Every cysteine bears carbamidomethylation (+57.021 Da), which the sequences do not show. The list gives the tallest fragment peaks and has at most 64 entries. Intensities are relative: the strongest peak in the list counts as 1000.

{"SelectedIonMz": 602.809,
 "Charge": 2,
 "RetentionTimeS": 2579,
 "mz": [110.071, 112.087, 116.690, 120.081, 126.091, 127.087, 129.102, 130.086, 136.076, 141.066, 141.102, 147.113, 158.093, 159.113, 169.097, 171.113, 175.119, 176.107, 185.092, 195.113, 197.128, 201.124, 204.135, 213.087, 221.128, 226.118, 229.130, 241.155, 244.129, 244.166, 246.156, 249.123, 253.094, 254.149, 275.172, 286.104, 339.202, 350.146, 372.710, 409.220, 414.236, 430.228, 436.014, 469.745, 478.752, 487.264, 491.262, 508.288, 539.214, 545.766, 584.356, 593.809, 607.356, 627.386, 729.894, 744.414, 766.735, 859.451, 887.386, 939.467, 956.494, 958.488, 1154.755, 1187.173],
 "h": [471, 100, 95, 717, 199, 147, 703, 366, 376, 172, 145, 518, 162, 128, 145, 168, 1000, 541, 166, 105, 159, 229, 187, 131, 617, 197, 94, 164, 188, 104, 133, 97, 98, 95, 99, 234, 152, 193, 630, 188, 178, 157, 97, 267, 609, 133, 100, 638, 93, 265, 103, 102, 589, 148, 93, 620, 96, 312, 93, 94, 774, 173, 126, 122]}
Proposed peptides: {"FTPDHVVYAR": 0.99}
Calculated monoisotopic mass: 1203.6037 Da; Matched intensity: 56%; Bonds covered: 8 of 9; Neutral mass: 1203.603 Da
Ion assignments: 110.071 is Imm-H | 112.087 is Imm-R-NH3 | 120.081 is Imm-F | 136.076 is Imm-Y | 158.093 is y1-NH3 | 175.119 is y1 | 185.092 is int(PD-CO) | 213.087 is int(PD) | 221.128 is a2 | 229.130 is y2-NH3 | 246.156 is y2 | 249.123 is b2 | 253.094 is int(DH) | 350.146 is int(PDH) | 372.710 is y6++ | 409.220 is y3 | 430.228 is y7++ | 469.745 is y8-H2O++ | 478.752 is y8++ | 491.262 is y4-NH3 | 508.288 is y4 | 593.809 is prec-H2O++ | 607.356 is y5 | 744.414 is y6 | 939.467 is y8-NH3 | 956.494 is y8

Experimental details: Organism(s): Homo sapiens. The sample: clinical group: histologically normal; time: adult; material: rectum; extract: SDS-PAGE gel protein fractionation; method: gel fractionation, LTQ Orbitrap Elite; fraction: 16. Note that fragmentation was by HCD.